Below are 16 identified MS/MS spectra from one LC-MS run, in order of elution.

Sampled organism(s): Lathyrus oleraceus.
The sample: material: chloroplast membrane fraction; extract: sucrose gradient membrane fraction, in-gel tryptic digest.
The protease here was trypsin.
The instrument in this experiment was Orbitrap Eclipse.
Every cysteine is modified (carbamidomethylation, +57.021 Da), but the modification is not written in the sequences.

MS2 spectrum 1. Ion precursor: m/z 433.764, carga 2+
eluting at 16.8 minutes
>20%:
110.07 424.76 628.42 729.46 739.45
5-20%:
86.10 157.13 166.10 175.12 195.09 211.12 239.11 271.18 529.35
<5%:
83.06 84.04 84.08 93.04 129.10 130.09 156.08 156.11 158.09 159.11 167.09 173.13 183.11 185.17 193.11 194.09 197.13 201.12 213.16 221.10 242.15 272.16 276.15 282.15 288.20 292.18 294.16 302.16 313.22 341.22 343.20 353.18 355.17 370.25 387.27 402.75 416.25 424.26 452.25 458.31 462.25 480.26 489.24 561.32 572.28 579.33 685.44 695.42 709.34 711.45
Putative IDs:
  HTVAAVLR (near certain)
Theoretical neutral mass: 865.5134 Da
Bonds covered: 7 of 7
Protein's organism: Pisum sativum
Labelled peaks: 175.12 y1; 288.20 y2; 387.27 y3; 458.31 y4; 529.35 y5; 628.42 y6; 729.46 y7; 239.11 b2; 480.26 b5; 579.33 b6; 158.09 y1-NH3; 271.18 y2-NH3; 370.25 y3-NH3; 711.45 y7-H2O; 221.10 b2-H2O; 462.25 b5-H2O; 561.32 b6-H2O; 211.12 a2; 424.76 prec-H2O(2+); 173.13 internal TV-CO; 183.11 internal TV-H2O; 185.17 internal VL-CO; 201.12 internal TV; 213.16 internal VL; 242.15 internal VAA; 272.16 internal TVA; 341.22 internal VAAV; 343.20 internal TVAA; 86.10 imm(L/I); 110.07 imm(H)

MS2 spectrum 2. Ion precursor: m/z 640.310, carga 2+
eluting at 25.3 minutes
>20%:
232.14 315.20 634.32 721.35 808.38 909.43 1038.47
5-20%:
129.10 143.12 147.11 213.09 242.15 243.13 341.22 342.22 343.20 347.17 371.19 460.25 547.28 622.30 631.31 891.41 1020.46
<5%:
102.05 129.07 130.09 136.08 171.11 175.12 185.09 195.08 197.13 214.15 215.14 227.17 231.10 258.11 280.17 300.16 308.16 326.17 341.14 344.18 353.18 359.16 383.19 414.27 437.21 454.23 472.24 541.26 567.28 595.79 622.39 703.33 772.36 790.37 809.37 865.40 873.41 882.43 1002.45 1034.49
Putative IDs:
  AGIETSSSSIDGR (near certain)
Theoretical neutral mass: 1278.6052 Da
Bonds covered: 11 of 12
Protein's organism: Pisum sativum
Labelled peaks: 175.12 y1; 232.14 y2; 347.17 y3; 460.25 y4; 547.28 y5; 634.32 y6; 721.35 y7; 808.38 y8; 909.43 y9; 1038.47 y10; 129.07 b2; 242.15 b3; 371.19 b4; 472.24 b5; 703.33 y7-H2O; 790.37 y8-H2O; 891.41 y9-H2O; 1020.46 y10-H2O; 567.28 y11-H2O(2+); 595.79 y12-H2O(2+); 353.18 b4-H2O; 454.23 b5-H2O; 541.26 b6-H2O; 214.15 a3; 343.20 a4; 631.31 prec-H2O(2+); 143.12 internal GI-CO; 171.11 internal GI; 213.09 internal ET-H2O; 215.14 internal IE-CO; 231.10 internal ET; 243.13 internal IE; 300.16 internal GIE; 326.17 internal IET-H2O; 344.18 internal IET; 102.05 imm(E)

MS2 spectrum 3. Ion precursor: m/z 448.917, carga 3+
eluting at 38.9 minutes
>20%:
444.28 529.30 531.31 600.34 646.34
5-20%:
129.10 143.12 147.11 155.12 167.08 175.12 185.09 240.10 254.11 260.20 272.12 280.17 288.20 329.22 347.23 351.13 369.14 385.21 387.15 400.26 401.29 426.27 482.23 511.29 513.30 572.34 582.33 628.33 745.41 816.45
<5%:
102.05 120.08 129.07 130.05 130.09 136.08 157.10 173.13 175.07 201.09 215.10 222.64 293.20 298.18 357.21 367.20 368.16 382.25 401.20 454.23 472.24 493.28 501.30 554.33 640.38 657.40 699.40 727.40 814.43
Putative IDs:
  KSLAEAVDSPSLK (near certain)
Theoretical neutral mass: 1343.7296 Da
Bonds covered: 10 of 12
Labelled peaks: 147.11 y1; 260.20 y2; 347.23 y3; 444.28 y4; 222.64 y4(2+); 531.31 y5; 646.34 y6; 745.41 y7; 816.45 y8; 329.22 b3; 400.26 b4; 529.30 b5; 600.34 b6; 699.40 b7; 814.43 b8; 129.10 y1-H2O; 130.09 y1-NH3; 426.27 y4-H2O; 513.30 y5-H2O; 628.33 y6-H2O; 727.40 y7-H2O; 382.25 b4-H2O; 511.29 b5-H2O; 582.33 b6-H2O; 501.30 a5; 572.34 a6; 157.10 internal SP-CO; 167.08 internal SP-H2O; 185.09 internal SP; 201.09 internal AE; 215.10 internal VD; 254.11 internal AEA-H2O; 272.12 internal AEA; 280.17 internal PSL-H2O; 298.18 internal PSL; 385.21 internal LAEA; 387.15 internal DSPS; 401.20 internal SLAE; 102.05 imm(E)

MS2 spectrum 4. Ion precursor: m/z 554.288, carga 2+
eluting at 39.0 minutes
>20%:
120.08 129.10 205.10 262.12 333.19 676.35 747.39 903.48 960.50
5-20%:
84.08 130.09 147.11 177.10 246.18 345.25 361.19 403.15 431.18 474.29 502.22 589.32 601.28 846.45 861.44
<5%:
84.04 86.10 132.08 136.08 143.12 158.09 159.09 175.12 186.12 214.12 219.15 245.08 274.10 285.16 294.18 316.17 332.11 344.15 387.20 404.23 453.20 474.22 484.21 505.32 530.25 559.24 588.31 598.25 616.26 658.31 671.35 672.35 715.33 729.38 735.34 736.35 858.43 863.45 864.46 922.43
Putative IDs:
  FGGVASDEVVK (near certain)
Theoretical neutral mass: 1106.5608 Da
Bonds covered: 10 of 10
Protein's organism: Pisum sativum
Labelled peaks: 147.11 y1; 246.18 y2; 345.25 y3; 474.29 y4; 589.32 y5; 676.35 y6; 747.39 y7; 846.45 y8; 903.48 y9; 960.50 y10; 205.10 b2; 262.12 b3; 361.19 b4; 129.10 y1-H2O; 130.09 y1-NH3; 729.38 y7-H2O; 177.10 a2; 333.19 a4; 214.12 internal GGV; 245.08 internal DE; 274.10 internal ASD; 285.16 internal GGVA; 332.11 internal SDE; 344.15 internal DEV; 403.15 internal ASDE; 431.18 internal SDEV; 84.04 imm(E-H2O); 84.08 imm(K-NH3); 120.08 imm(F)

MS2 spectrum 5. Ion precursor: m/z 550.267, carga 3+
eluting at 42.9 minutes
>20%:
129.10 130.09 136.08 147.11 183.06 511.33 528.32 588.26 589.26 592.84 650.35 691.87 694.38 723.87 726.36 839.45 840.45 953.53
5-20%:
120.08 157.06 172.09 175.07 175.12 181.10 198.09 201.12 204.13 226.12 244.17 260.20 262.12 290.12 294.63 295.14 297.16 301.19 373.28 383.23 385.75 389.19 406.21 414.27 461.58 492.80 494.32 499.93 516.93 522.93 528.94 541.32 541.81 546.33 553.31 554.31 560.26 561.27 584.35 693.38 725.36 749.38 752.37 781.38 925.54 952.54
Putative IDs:
  SDM[Oxidation]DEAVDRLTVGPK (near certain)
Theoretical neutral mass: 1647.7774 Da
Bonds covered: 10 of 14
Protein's organism: Pisum sativum
Labelled peaks: 147.11 y1; 244.17 y2; 301.19 y3; 385.75 y7(2+); 492.80 y9(2+); 528.32 y10(2+); 592.84 y11(2+); 650.35 y12(2+); 723.87 y13(2+); 781.38 y14(2+); 129.10 y1-H2O; 130.09 y1-NH3; 383.23 y4-NH3; 691.87 y13-CH4SO(2+); 749.38 y14-CH4SO(2+); 175.07 a2; 528.94 prec-CH4SO(3+)

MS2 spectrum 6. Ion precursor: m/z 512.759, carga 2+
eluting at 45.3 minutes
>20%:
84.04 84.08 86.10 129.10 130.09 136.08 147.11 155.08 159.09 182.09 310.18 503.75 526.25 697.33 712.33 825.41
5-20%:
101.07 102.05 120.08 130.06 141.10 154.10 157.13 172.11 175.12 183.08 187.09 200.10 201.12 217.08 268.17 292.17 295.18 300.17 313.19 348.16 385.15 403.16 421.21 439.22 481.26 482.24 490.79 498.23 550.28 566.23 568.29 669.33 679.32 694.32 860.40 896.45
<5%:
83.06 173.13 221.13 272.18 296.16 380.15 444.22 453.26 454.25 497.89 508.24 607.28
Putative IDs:
  QAIWSEYK (near certain)
Theoretical neutral mass: 1023.5025 Da
Bonds covered: 7 of 7
Protein's organism: Pisum sativum
Labelled peaks: 147.11 y1; 310.18 y2; 439.22 y3; 526.25 y4; 712.33 y5; 825.41 y6; 896.45 y7; 200.10 b2; 313.19 b3; 129.10 y1-H2O; 130.09 y1-NH3; 292.17 y2-H2O; 421.21 y3-H2O; 508.24 y4-H2O; 694.32 y5-H2O; 348.16 y5-NH3(2+); 182.09 b2-H2O; 183.08 b2-NH3; 295.18 b3-H2O; 296.16 b3-NH3; 481.26 b4-H2O; 482.24 b4-NH3; 568.29 b5-H2O; 697.33 b6-H2O; 860.40 b7-H2O; 101.07 a1; 172.11 a2; 503.75 prec-H2O(2+); 217.08 internal SE; 272.18 internal IW-CO; 300.17 internal IW; 380.15 internal SEY; 385.15 internal WSE-H2O; 403.16 internal WSE; 566.23 internal WSEY; 84.04 imm(E-H2O); 84.08 imm(K-NH3); 86.10 imm(L/I); 102.05 imm(E); 136.08 imm(Y); 159.09 imm(W)

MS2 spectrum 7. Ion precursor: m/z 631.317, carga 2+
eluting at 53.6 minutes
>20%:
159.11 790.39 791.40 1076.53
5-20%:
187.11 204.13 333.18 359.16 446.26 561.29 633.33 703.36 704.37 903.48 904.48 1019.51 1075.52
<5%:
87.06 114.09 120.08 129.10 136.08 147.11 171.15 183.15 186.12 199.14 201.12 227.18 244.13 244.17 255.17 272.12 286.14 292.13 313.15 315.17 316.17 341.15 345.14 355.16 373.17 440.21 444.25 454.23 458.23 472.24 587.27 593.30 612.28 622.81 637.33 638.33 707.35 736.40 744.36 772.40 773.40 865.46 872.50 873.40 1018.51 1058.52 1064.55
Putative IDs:
  SVGDLSAADLEGK (near certain)
Theoretical neutral mass: 1260.6198 Da
Bonds covered: 10 of 12
Protein's organism: Pisum sativum
Labelled peaks: 147.11 y1; 204.13 y2; 333.18 y3; 446.26 y4; 561.29 y5; 703.36 y7; 790.39 y8; 903.48 y9; 1018.51 y10; 1075.52 y11; 187.11 b2; 244.13 b3; 359.16 b4; 472.24 b5; 129.10 y1-H2O; 186.12 y2-H2O; 315.17 y3-H2O; 341.15 b4-H2O; 454.23 b5-H2O; 159.11 a2; 444.25 a5; 201.12 internal LS; 272.12 internal VGD; 286.14 internal GDL; 345.14 internal SAAD; 373.17 internal GDLS

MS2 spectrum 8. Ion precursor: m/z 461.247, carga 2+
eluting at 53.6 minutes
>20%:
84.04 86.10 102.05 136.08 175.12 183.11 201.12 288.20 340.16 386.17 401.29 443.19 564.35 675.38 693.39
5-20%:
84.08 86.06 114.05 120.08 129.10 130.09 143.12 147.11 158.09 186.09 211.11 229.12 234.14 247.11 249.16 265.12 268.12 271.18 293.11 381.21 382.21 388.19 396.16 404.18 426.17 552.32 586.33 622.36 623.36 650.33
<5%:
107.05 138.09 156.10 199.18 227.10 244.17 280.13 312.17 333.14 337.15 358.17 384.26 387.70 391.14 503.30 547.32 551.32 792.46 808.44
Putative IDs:
  TGIM[Oxidation]GWIK (very likely)
Theoretical neutral mass: 920.4790 Da
Bonds covered: 4 of 7
Protein's organism: Pisum sativum
Labelled peaks: 147.11 y1; 503.30 y4; 650.33 y5; 382.21 y6(2+); 129.10 y1-H2O; 130.09 y1-NH3; 586.33 y5-CH4SO; 244.17 a3; 84.08 imm(K-NH3); 86.10 imm(L/I)
Apparently also in the isolation window: EVEYLLR (2+), giving 175.12 y1; 229.12 b2; 288.20 y2; 401.29 y3; 564.35 y4; 693.39 y5; 792.46 y6

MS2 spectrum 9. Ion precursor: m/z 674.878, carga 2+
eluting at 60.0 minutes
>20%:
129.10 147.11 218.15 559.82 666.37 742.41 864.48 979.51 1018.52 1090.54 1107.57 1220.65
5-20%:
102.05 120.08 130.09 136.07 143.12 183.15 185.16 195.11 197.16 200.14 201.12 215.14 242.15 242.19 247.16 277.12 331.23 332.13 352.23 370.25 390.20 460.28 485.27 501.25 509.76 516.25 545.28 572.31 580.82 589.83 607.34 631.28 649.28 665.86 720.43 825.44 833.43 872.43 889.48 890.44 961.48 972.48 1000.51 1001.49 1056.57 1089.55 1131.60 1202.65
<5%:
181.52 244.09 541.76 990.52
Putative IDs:
  KLQDGSLFEIAK (near certain)
Theoretical neutral mass: 1347.7398 Da
Bonds covered: 10 of 11
Protein's organism: Pisum sativum
Labelled peaks: 147.11 y1; 218.15 y2; 331.23 y3; 460.28 y4; 607.34 y5; 720.43 y6; 864.48 y8; 979.51 y9; 1107.57 y10; 1220.65 y11; 242.19 b2; 370.25 b3; 485.27 b4; 742.41 b7; 889.48 b8; 1018.52 b9; 509.76 b9(2+); 1131.60 b10; 1202.65 b11; 129.10 y1-H2O; 130.09 y1-NH3; 200.14 y2-H2O; 201.12 y2-NH3; 1089.55 y10-H2O; 1090.54 y10-NH3; 545.28 y10-H2O(2+); 352.23 b3-H2O; 1000.51 b9-H2O; 1001.49 b9-NH3; 501.25 b9-NH3(2+); 990.52 a9; 665.86 prec-H2O(2+); 666.37 prec-NH3(2+); 244.09 internal QD; 277.12 internal FE; 390.20 internal LFE; 102.05 imm(E); 120.08 imm(F)

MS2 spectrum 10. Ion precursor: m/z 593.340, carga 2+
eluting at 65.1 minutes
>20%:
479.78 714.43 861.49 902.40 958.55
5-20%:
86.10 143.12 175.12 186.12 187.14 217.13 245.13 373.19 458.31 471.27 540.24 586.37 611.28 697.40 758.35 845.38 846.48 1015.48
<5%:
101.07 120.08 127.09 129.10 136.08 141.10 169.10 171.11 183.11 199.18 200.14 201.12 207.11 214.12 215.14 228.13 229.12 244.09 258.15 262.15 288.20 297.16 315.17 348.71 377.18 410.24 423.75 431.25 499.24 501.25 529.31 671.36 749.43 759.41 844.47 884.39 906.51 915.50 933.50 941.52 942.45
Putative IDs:
  AGVPFQQGLIR (near certain)
Theoretical neutral mass: 1184.6666 Da
Bonds covered: 8 of 10
Labelled peaks: 175.12 y1; 288.20 y2; 458.31 y4; 586.37 y5; 714.43 y6; 861.49 y7; 431.25 y7(2+); 958.55 y8; 479.78 y8(2+); 529.31 y9(2+); 228.13 b3; 697.40 y6-NH3; 844.47 y7-NH3; 941.52 y8-NH3; 471.27 y8-NH3(2+); 101.07 a2; 200.14 a3; 143.12 internal GL-CO; 171.11 internal GL; 217.13 internal PF-CO; 245.13 internal PF; 373.19 internal PFQ; 501.25 internal PFQQ; 671.36 internal PFQQGL; 86.10 imm(L/I); 120.08 imm(F)

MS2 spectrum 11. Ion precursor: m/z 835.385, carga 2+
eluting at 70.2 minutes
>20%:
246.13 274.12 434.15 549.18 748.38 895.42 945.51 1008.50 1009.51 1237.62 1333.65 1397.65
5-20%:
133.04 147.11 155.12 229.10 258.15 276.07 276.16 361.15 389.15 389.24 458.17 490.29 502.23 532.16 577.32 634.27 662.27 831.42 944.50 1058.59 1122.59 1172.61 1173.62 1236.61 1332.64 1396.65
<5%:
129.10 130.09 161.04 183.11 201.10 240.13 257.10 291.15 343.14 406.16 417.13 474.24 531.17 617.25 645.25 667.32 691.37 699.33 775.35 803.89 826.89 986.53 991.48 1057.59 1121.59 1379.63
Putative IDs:
  CLCDILM[Oxidation]GNSTIEK (near certain)
Theoretical neutral mass: 1668.7521 Da
Bonds covered: 12 of 13
Protein's organism: Pisum sativum
Labelled peaks: 147.11 y1; 276.16 y2; 389.24 y3; 490.29 y4; 577.32 y5; 691.37 y6; 748.38 y7; 895.42 y8; 1008.50 y9; 1121.59 y10; 1236.61 y11; 1396.65 y12; 274.12 b2; 434.15 b3; 549.18 b4; 662.27 b5; 775.35 b6; 129.10 y1-H2O; 130.09 y1-NH3; 258.15 y2-H2O; 831.42 y8-CH4SO; 944.50 y9-CH4SO; 991.48 y9-NH3; 1057.59 y10-CH4SO; 1172.61 y11-CH4SO; 1332.64 y12-CH4SO; 1379.63 y12-NH3; 531.17 b4-H2O; 133.04 a1; 246.13 a2; 406.16 a3; 634.27 a5; 276.07 internal CD; 389.15 internal LCD; 502.23 internal LCDI

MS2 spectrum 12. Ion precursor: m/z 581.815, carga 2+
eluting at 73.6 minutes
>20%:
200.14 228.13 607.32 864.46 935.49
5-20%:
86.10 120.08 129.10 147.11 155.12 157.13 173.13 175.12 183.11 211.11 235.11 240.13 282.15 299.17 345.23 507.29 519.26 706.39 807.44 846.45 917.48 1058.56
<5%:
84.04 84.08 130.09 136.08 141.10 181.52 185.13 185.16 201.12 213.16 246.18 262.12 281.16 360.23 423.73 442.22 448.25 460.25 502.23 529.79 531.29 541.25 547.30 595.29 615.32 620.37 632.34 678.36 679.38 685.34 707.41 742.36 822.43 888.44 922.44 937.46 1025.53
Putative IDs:
  NLAGTVFDAVR (near certain)
Theoretical neutral mass: 1161.6142 Da
Bonds covered: 8 of 10
Protein's organism: Pisum sativum
Labelled peaks: 175.12 y1; 345.23 y3; 460.25 y4; 607.32 y5; 706.39 y6; 807.44 y7; 864.46 y8; 935.49 y9; 228.13 b2; 299.17 b3; 846.45 y8-H2O; 423.73 y8-H2O(2+); 917.48 y9-H2O; 211.11 b2-NH3; 281.16 b3-H2O; 282.15 b3-NH3; 200.14 a2; 157.13 internal LA-CO; 173.13 internal TV-CO; 183.11 internal TV-H2O; 185.13 internal LA; 201.12 internal TV; 86.10 imm(L/I); 120.08 imm(F)

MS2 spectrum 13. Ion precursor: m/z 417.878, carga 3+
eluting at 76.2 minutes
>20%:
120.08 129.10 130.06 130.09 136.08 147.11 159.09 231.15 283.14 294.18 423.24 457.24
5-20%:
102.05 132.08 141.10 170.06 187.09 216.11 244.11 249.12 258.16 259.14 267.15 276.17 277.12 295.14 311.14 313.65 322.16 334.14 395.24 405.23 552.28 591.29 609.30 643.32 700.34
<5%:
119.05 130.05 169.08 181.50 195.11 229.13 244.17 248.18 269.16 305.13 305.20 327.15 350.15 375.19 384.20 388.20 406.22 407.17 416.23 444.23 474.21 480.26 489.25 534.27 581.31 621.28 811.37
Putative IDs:
  KFFEGWYFK (near certain)
Theoretical neutral mass: 1250.6124 Da
Bonds covered: 7 of 8
Protein's organism: Pisum sativum
Labelled peaks: 147.11 y1; 294.18 y2; 457.24 y3; 229.13 y3(2+); 643.32 y4; 700.34 y5; 276.17 b2; 423.24 b3; 552.28 b4; 609.30 b5; 129.10 y1-H2O; 130.09 y1-NH3; 313.65 y4-NH3(2+); 811.37 y6-H2O; 258.16 b2-H2O; 259.14 b2-NH3; 405.23 b3-H2O; 406.22 b3-NH3; 534.27 b4-H2O; 591.29 b5-H2O; 248.18 a2; 395.24 a3; 581.31 a5; 216.11 internal GW-CO; 244.11 internal GW; 249.12 internal FE-CO; 267.15 internal FF-CO; 277.12 internal FE; 283.14 internal YF-CO; 295.14 internal FF; 311.14 internal YF; 322.16 internal WY-CO; 334.14 internal FEG; 350.15 internal WY; 407.17 internal GWY; 102.05 imm(E); 120.08 imm(F); 136.08 imm(Y); 159.09 imm(W)

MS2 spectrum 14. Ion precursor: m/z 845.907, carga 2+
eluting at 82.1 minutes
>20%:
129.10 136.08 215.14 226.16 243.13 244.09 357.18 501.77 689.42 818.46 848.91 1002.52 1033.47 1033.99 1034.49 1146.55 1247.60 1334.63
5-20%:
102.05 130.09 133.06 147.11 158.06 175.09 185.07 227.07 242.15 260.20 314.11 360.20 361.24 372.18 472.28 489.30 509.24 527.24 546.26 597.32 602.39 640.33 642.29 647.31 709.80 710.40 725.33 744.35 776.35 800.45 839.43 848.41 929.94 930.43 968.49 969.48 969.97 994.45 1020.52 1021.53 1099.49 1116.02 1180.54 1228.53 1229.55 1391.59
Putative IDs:
  DQLSTIWAETADNAR (near certain)
Theoretical neutral mass: 1689.7958 Da
Bonds covered: 9 of 14
Protein's organism: Pisum sativum
Labelled peaks: 360.20 y3; 546.26 y5; 647.31 y6; 776.35 y7; 1033.47 y9; 1146.55 y10; 1247.60 y11; 1334.63 y12; 244.09 b2; 357.18 b3; 227.07 b2-NH3; 527.24 b5-H2O; 640.33 b6-H2O; 102.05 imm(E)

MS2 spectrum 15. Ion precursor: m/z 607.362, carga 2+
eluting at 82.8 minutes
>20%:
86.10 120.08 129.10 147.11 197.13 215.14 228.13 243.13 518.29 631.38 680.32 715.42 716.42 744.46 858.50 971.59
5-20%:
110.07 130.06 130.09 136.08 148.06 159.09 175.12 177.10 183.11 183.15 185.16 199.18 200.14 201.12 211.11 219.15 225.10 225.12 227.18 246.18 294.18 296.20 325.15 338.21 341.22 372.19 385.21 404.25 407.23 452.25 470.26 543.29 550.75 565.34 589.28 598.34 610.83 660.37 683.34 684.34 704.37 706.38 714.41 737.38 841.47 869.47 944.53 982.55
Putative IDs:
  ELLNILNSAVK (near certain)
Theoretical neutral mass: 1212.7078 Da
Bonds covered: 8 of 10
Protein's organism: Pisum sativum
Labelled peaks: 147.11 y1; 246.18 y2; 404.25 y4; 518.29 y5; 631.38 y6; 744.46 y7; 858.50 y8; 971.59 y9; 243.13 b2; 470.26 b4; 129.10 y1-H2O; 130.09 y1-NH3; 841.47 y8-NH3; 225.12 b2-H2O; 338.21 b3-H2O; 452.25 b4-H2O; 565.34 b5-H2O; 215.14 a2; 199.18 internal LL-CO; 200.14 internal LN-CO; 227.18 internal LL; 228.13 internal LN; 341.22 internal LLN; 372.19 internal NSAV; 86.10 imm(L/I)

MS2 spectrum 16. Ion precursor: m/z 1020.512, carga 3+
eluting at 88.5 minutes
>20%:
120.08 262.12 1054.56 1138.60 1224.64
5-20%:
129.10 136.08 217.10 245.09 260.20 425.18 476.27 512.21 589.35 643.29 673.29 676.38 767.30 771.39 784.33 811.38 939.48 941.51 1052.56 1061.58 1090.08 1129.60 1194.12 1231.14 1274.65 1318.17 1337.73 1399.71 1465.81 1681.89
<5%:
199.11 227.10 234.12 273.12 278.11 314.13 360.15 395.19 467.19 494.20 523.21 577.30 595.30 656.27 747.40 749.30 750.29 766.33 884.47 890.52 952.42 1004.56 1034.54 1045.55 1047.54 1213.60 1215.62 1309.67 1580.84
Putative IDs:
  FNYSSGQPAPESITDKIYGNTLSISEIK (near certain)
Theoretical neutral mass: 3058.5135 Da
Bonds covered: 21 of 27
Labelled peaks: 260.20 y2; 476.27 y4; 589.35 y5; 676.38 y6; 890.52 y8; 1004.56 y9; 1061.58 y10; 1224.64 y11; 1337.73 y12; 1465.81 y13; 1580.84 y14; 1681.89 y15; 941.51 y17(2+); 1054.56 y19(2+); 1090.08 y20(2+); 1138.60 y21(2+); 1231.14 y23(2+); 1274.65 y24(2+); 1318.17 y25(2+); 1399.71 y26(2+); 262.12 b2; 425.18 b3; 512.21 b4; 656.27 b6; 784.33 b7; 952.42 b9; 129.10 y1-H2O; 1045.55 y19-H2O(2+); 1129.60 y21-H2O(2+); 1194.12 y22-NH3(2+); 1309.67 y25-NH3(2+); 245.09 b2-NH3; 494.20 b4-H2O; 766.33 b7-H2O; 767.30 b7-NH3; 234.12 a2; 199.11 internal PE-CO; 227.10 internal PE; 273.12 internal SGQ; 278.11 internal NY; 314.13 internal PES; 360.15 internal SSGQ; 395.19 internal PAPE; 595.30 internal PAPESI; 643.29 internal PESITD; 120.08 imm(F); 136.08 imm(Y)